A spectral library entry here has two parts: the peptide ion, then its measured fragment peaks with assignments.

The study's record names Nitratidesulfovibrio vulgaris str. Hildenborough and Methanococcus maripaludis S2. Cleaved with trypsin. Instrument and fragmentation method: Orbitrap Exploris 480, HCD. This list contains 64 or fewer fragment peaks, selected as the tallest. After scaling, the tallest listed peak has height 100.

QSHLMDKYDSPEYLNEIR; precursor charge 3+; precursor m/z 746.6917
```text
102.0552 : 18 imm(E)
110.0715 : 49 imm(H)
120.0811 : 31
129.1025 : 51
136.0759 : 32 imm(Y)
175.1194 : 17 y1+
185.1653 : 37
198.0876 : 11 b2-H2O+
213.1603 : 19
227.1031 : 19 internal-PE
251.1508 : 12 internal-HL
261.1573 : 11
269.1069 : 15
288.2037 : 33 y2+
335.1468 : 14 b3-H2O+
336.1306 : 22 b3-NH3+
353.1574 : 14 b3+
449.2160 : 20 b4-NH3+
466.2423 : 10 b4+
517.2711 : 56 y8++
531.2908 : 43 y4+
550.7471 : 13 b9-H2O++
551.2418 : 20 b9-NH3++
580.2573 : 14 b5-NH3+
584.2131 : 37
585.7551 : 10
594.2589 : 11 b10-H2O++
594.7590 : 14 b10-NH3++
644.3755 : 48 y5+
674.9932 : 14 y16+++
675.3258 : 23 y16+++ iso1
680.8508 : 10
694.2992 : 17 b6-H2O+
695.2864 : 15 b6-NH3+
697.2992 : 22
707.8015 : 10 b12-NH3++
712.3123 : 12 b6+
729.3378 : 15
734.6859 : 11
735.0152 : 23
740.6896 : 34 p-H2O+++
741.0200 : 71 p-NH3+++
749.3815 : 11
807.4384 : 74 y6+
811.3363 : 12
870.4429 : 10
886.9147 : 14 y14++
891.4766 : 10
919.9842 : 14
936.4808 : 52 y7+
943.4576 : 14 y15++
997.4018 : 11
1011.9868 : 14 y16++
1022.0275 : 15
1033.5344 : 100 y8+
1101.4730 : 10 b9-NH3+
1120.5671 : 44 y9+
1188.5049 : 13 b10-NH3+
1194.5728 : 11
1235.5941 : 32 y10+
1281.6014 : 60
1359.7062 : 15
1360.6973 : 19
1398.6483 : 11 y11+
```
Probability correct: 99%

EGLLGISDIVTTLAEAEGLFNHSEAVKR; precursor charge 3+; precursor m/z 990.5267
```text
169.0610 : 4 b2-H2O+
175.1194 : 10 y1+
187.0716 : 19 b2+
251.1221 : 4
254.1505 : 5
272.1613 : 4 a3+
279.1172 : 5
282.1456 : 5 b3-H2O+
284.1974 : 5 internal-GLL
300.1561 : 41 b3+
316.1510 : 4 internal-ISD
357.1772 : 6
367.2346 : 5
368.2196 : 6
385.2477 : 6 a4+
395.2304 : 8 b4-H2O+
413.2408 : 6 b4+
424.2611 : 4
442.2672 : 12 a5+
452.2518 : 21 b5-H2O+
470.2626 : 18 b5+
473.3229 : 4 y4+
486.2566 : 5
537.3425 : 4
555.3529 : 11 a6+
565.3370 : 5 b6-H2O+
577.3286 : 4
583.3474 : 7 b6+
641.8483 : 18
689.4008 : 7 y6+
729.3796 : 4 y13++
785.4059 : 5 b8+
793.9017 : 4 y14++
826.4536 : 7 y7+
829.4189 : 8 y15++
885.9659 : 6 y16++
936.4869 : 10 y17++
940.4999 : 7 y8+
984.5300 : 6 p-H2O+++
984.8481 : 5 p-NH3+++
987.0110 : 29 y18++
1036.5477 : 35 y19++
1037.5214 : 6
1087.5684 : 9 y9+
1093.0924 : 18 y20++
1093.5784 : 13
1150.6001 : 21 y21++
1151.5830 : 5
1153.6385 : 5
1185.1117 : 6 y22-H2O++
1185.6064 : 9 y22-NH3++
1194.1169 : 100 y22++
1250.6604 : 21 y23++
1257.6721 : 14 y11+
1270.1753 : 5 y24-H2O++
1270.6620 : 9 y24-NH3++
1279.1714 : 78 y24++
1282.6882 : 18
1308.6683 : 4
1335.7145 : 17 y25++
1386.7167 : 7 y12+
1457.7557 : 9 y13+
1586.7979 : 6 y14+
1657.8348 : 7 y15+
```
Probability correct: 99%

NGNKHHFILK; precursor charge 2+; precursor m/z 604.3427
```text
110.0720 : 10 imm(H)
112.0874 : 8
129.1027 : 59 y1-H2O+
130.0870 : 21 y1-NH3+
147.1133 : 55 y1+
157.0975 : 15
172.0724 : 11 b2+
175.1197 : 55
205.1016 : 24
233.0974 : 11
234.1463 : 8
242.1880 : 12 y2-H2O+
260.1978 : 52 y2+
286.1171 : 10 b3+
345.1755 : 9
347.1411 : 8
363.1893 : 11
371.2309 : 14
373.2831 : 15 y3+
404.2030 : 13
404.2594 : 8
409.6911 : 11 b7-NH3++
418.2009 : 19 b7++
452.2337 : 11
458.2594 : 12
460.7490 : 36
466.2334 : 24 b8-NH3++
474.7459 : 42 b8++
476.2737 : 25
487.2712 : 8
487.7644 : 15
517.2929 : 15
518.8099 : 11 y8++
520.3510 : 23 y4+
522.7757 : 11 b9-NH3++
531.2869 : 43 b9++
533.2623 : 33 b5-H2O+
534.2560 : 8
535.2745 : 8
547.3218 : 22 y9++
553.2883 : 9
581.7997 : 40
586.2697 : 11
586.3586 : 27
586.8223 : 19
587.3022 : 17
594.8011 : 19
595.3189 : 38
595.8271 : 100 p-NH3++
657.4098 : 31 y5+
688.3339 : 12 b6+
771.4202 : 8
772.4188 : 12
794.4718 : 39 y6+
818.3823 : 9 b7-NH3+
835.3994 : 23 b7+
920.4967 : 8
922.5629 : 10 y7+
931.4619 : 17 b8-NH3+
948.4866 : 40 b8+
957.4936 : 22
1032.5103 : 12
1050.5137 : 10
1061.5815 : 18 b9+
```
Probability correct: 99%